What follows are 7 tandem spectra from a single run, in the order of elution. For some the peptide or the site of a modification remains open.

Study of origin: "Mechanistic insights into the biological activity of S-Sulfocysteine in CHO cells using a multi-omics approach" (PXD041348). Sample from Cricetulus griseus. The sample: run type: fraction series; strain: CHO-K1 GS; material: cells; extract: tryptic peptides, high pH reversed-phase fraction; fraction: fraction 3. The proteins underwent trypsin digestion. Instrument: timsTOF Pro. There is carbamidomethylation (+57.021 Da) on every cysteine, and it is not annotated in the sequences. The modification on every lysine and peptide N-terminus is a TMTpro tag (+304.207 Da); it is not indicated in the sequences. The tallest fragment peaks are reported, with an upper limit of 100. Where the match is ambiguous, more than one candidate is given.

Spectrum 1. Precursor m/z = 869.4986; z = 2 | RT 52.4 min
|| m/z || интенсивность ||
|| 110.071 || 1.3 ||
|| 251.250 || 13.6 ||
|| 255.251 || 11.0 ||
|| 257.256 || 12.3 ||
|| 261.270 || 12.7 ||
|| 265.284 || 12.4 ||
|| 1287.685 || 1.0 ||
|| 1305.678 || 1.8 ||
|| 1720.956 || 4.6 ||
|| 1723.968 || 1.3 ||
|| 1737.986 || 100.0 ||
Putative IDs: {"EFNAEVHRK": "60%"}
Fragment assignments: 1287.685 b8 | 1737.986 precursor | 110.071 imm H

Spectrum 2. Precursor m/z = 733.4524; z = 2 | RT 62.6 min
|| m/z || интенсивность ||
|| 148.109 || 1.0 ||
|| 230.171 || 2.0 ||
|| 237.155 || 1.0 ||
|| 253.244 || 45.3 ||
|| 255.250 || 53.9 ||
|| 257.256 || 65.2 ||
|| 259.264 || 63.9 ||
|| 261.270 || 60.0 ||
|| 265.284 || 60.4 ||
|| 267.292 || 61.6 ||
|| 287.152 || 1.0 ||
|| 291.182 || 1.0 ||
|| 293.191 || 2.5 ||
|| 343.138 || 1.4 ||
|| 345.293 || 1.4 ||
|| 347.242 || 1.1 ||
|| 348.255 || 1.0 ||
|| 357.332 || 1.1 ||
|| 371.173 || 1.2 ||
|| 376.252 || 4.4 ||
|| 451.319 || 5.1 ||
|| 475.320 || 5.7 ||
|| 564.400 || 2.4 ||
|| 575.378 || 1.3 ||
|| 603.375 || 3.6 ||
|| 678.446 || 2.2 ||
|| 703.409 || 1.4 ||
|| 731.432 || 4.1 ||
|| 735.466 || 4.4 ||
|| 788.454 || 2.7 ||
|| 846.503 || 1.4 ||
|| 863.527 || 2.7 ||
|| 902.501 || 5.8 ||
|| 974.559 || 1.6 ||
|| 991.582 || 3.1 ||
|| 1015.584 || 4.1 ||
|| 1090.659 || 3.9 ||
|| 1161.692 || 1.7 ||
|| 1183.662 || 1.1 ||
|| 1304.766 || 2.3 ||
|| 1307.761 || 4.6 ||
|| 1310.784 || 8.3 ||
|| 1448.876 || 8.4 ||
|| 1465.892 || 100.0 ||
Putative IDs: {"AVQQGNIK": "90%"}
Modifications: only the fixed ones | Cleavages seen: 7 of 7 | Protein's organism: Cricetulus griseus
Fragment assignments: 451.319 y1 | 564.400 y2 | 678.446 y3 | 735.466 y4 | 863.527 y5 | 991.582 y6 | 1090.659 y7 | 376.252 b1 | 475.320 b2 | 603.375 b3 | 731.432 b4 | 788.454 b5 | 902.501 b6 | 1015.584 b7 | 846.503 y5-NH3 | 974.559 y6-NH3 | 348.255 a1 | 575.378 a3 | 1465.892 precursor

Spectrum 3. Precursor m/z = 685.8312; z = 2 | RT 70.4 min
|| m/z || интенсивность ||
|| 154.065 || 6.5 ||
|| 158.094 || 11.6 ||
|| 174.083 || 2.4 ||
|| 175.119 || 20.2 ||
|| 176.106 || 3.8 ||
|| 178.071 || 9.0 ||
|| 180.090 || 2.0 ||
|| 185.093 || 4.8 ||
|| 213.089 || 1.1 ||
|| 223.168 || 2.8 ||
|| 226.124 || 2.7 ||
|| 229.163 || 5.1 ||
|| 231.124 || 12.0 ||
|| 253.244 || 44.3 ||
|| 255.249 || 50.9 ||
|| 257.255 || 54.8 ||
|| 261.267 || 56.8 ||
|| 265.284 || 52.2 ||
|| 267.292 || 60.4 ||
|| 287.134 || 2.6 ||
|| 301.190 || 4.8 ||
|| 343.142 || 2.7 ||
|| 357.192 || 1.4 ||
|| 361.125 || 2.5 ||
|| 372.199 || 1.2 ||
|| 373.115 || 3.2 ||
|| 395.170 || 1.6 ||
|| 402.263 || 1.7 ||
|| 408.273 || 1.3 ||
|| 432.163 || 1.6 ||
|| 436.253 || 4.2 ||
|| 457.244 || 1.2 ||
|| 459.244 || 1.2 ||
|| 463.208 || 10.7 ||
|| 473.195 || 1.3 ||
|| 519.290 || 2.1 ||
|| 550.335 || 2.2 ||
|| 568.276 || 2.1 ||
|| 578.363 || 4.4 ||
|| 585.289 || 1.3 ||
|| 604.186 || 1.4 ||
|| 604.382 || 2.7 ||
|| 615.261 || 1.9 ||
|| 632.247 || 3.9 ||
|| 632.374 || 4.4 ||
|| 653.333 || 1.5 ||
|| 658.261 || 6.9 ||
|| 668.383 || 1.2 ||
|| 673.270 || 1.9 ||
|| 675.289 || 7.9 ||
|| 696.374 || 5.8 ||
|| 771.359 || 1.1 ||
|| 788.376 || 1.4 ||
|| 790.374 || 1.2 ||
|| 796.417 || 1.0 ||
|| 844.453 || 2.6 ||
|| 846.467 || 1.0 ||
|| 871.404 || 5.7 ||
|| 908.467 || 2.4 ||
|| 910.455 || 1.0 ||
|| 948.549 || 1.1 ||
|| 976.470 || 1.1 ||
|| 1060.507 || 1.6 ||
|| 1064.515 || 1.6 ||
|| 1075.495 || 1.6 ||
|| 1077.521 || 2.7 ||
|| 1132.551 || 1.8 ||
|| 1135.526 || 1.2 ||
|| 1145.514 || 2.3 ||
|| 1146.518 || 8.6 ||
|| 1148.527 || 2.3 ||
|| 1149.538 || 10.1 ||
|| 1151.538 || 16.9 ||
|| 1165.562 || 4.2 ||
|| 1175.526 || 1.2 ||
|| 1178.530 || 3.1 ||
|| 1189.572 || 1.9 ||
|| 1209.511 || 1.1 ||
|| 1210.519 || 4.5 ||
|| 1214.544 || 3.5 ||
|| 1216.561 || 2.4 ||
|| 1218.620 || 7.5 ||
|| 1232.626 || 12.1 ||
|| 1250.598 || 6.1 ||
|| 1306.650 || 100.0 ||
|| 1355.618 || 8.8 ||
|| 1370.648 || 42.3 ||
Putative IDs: {"MM[Oxidation]IPDCQR": "85%", "M[Oxidation]MIPDCQR": "5%"}
The site of the modification is ambiguous.
Modifications: oxidation on M2 | Cleavages seen: 5 of 7
Fragment assignments (first sequence): 175.119 y1 | 463.208 y3 | 675.289 y5 | 788.376 y6 | 436.253 b1 | 696.374 b3 | 158.094 y1-NH3 | 658.261 y5-NH3 | 871.404 y7-CH4SO | 519.290 b2-CH4SO | 632.374 b3-CH4SO | 844.453 b5-CH4SO | 1132.551 b7-CH4SO | 1178.530 b7-H2O | 668.383 a3 | 1370.648 precursor

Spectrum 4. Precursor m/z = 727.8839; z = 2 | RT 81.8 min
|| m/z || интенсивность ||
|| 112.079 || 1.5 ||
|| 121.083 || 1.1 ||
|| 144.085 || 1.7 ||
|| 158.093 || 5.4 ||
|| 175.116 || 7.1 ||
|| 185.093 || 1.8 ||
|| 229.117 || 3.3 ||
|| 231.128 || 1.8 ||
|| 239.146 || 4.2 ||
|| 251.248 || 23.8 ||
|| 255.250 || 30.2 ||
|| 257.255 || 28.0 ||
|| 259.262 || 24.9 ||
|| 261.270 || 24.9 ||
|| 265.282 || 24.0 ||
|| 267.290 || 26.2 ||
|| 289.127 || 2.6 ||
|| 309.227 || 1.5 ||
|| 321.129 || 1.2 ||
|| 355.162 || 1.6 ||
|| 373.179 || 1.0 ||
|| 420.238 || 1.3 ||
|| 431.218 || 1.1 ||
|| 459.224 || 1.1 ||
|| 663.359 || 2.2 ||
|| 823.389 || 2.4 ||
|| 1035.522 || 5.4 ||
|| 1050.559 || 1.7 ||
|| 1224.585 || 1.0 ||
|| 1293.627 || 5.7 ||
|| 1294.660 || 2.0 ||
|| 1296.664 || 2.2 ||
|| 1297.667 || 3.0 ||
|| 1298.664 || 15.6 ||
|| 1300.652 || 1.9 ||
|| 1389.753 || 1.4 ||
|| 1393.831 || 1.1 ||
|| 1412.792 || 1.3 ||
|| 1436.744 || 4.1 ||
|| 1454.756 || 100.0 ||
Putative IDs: {"DSGVCLLSGSR": "90%"}
Modifications: only the fixed ones | Cleavages seen: 4 of 10 | Protein's organism: Cricetulus griseus
Fragment assignments: 175.116 y1 | 1035.522 y10 | 420.238 b1 | 663.359 b4 | 823.389 b5 | 158.093 y1-NH3 | 1454.756 precursor

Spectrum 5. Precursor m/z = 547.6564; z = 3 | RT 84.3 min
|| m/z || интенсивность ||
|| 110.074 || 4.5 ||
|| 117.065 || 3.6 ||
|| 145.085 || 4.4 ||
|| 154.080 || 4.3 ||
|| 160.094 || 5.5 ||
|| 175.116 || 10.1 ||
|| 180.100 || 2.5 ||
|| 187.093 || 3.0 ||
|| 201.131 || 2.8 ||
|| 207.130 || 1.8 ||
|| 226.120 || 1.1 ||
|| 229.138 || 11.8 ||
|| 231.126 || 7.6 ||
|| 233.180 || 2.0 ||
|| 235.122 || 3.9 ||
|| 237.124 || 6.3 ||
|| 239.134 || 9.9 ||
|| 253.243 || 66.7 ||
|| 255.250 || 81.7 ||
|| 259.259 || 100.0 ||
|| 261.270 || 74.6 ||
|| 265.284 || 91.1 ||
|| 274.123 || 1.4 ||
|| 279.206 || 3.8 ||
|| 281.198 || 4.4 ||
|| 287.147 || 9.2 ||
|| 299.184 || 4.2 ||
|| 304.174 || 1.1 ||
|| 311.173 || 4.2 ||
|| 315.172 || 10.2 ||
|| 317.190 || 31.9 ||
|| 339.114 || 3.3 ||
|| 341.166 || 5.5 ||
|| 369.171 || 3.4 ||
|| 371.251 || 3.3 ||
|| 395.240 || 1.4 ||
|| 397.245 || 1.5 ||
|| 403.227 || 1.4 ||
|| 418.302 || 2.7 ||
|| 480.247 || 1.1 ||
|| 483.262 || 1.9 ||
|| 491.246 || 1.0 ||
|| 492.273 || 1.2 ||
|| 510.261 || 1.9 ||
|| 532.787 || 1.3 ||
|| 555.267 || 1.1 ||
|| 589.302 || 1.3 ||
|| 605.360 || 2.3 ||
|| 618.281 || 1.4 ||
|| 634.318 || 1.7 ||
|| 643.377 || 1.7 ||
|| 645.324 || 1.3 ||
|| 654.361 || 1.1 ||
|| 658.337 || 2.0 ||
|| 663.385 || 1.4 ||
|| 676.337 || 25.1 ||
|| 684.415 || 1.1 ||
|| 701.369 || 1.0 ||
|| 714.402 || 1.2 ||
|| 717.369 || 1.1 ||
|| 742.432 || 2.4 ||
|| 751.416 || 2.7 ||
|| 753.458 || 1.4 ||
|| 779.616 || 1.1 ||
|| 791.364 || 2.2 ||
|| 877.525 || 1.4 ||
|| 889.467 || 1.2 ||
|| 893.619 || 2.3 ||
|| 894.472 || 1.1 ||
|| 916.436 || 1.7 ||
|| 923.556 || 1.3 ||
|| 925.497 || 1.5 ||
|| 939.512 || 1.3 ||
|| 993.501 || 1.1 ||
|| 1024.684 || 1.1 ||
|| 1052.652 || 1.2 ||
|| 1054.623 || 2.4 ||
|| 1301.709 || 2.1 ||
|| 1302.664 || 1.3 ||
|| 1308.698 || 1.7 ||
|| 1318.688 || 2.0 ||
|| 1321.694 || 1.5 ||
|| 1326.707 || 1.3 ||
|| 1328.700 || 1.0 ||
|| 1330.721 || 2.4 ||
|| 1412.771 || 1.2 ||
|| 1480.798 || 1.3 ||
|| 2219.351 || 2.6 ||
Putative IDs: {"LKDSWVER": "90%"}
Modifications: only the fixed ones | Cleavages seen: 5 of 7
Fragment assignments: 175.116 y1 | 403.227 y3 | 589.302 y4 | 676.337 y5 | 791.364 y6 | 1052.652 b4

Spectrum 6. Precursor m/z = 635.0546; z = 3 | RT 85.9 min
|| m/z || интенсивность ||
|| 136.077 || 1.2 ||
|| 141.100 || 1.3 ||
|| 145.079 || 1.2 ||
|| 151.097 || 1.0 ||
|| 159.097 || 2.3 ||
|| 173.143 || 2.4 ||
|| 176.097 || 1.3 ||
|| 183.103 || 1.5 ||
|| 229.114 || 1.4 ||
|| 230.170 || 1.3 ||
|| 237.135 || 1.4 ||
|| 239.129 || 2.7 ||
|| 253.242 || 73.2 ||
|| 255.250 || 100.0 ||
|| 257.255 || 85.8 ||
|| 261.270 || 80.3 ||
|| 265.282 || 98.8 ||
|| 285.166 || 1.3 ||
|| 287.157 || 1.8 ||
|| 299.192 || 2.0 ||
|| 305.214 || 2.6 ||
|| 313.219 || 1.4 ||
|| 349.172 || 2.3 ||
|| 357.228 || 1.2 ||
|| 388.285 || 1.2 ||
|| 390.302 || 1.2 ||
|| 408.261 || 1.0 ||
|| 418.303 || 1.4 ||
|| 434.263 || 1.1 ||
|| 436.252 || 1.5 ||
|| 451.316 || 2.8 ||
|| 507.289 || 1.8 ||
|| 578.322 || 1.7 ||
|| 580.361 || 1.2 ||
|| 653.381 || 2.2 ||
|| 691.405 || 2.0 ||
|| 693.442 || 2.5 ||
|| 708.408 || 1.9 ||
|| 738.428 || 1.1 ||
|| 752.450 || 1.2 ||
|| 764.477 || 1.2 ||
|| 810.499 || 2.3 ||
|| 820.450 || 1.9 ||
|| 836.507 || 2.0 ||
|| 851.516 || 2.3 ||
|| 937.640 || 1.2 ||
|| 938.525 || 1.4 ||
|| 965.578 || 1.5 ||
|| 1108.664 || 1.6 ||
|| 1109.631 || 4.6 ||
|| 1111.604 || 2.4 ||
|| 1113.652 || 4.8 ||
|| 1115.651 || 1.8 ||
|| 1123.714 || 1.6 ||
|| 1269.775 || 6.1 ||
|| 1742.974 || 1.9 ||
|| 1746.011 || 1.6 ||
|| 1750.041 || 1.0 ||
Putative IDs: {"EKVWVSDK": "90%"}
Modifications: only the fixed ones | Cleavages seen: 5 of 7 | Protein's organism: Cricetulus griseus
Fragment assignments: 451.316 y1 | 653.381 y3 | 752.450 y4 | 938.525 y5 | 434.263 b1 | 937.640 a3 | 305.214 intact tag

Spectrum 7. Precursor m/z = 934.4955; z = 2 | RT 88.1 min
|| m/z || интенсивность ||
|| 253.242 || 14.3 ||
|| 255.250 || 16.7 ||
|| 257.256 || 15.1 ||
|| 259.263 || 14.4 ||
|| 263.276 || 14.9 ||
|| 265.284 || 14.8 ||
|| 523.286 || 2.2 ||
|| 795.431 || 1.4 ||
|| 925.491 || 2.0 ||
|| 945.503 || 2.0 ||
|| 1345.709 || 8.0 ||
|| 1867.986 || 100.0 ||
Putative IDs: {"SMPPLDQPSCK": "90%"}
Modifications: only the fixed ones | Cleavages seen: 3 of 10
Fragment assignments: 795.431 y4 | 1345.709 y9 | 523.286 b2 | 945.503 b6 | 925.491 precursor-H2O++ | 1867.986 precursor